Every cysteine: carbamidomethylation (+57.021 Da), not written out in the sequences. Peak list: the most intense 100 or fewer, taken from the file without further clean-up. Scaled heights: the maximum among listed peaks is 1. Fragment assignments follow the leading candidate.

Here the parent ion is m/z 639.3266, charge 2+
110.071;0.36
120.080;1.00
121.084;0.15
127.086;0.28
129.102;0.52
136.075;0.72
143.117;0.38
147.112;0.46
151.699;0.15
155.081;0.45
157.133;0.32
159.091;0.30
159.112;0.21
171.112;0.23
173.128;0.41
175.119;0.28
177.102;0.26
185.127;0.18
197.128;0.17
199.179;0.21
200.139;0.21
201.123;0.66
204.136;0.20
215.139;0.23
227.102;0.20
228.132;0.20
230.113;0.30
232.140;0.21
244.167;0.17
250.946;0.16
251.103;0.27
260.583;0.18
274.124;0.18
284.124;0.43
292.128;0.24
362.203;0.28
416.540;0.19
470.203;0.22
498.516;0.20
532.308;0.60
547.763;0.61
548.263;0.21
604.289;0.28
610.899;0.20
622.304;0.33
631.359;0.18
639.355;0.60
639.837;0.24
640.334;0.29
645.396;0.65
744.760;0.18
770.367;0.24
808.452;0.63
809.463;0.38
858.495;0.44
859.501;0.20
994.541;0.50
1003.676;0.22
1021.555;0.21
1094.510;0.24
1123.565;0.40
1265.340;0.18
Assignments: 127.086 = a2, 129.102 = y1-H2O, 136.075 = imm. Y, 147.112 = y1, 155.081 = b2, 159.091 = imm. W, 204.136 = y2, 284.124 = b3, 362.203 = y4, 470.203 = b4, 532.308 = y6, 645.396 = y7, 808.452 = y8, 994.541 = y9, 1123.565 = y10
Assignment: GPEWYIGLSAGK, 0.90
Molecular formula: C60H88N14O17
Monoisotopic mass: 1276.6452 Da
Mass error: -5.1 ppm
Share of listed intensity explained: 34%
Backbone bonds with an ion: 8 of 11
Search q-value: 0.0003

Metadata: Digestion enzyme: trypsin. The peptide ions were fragmented by HCD; the mass spectrometer was LTQ Orbitrap.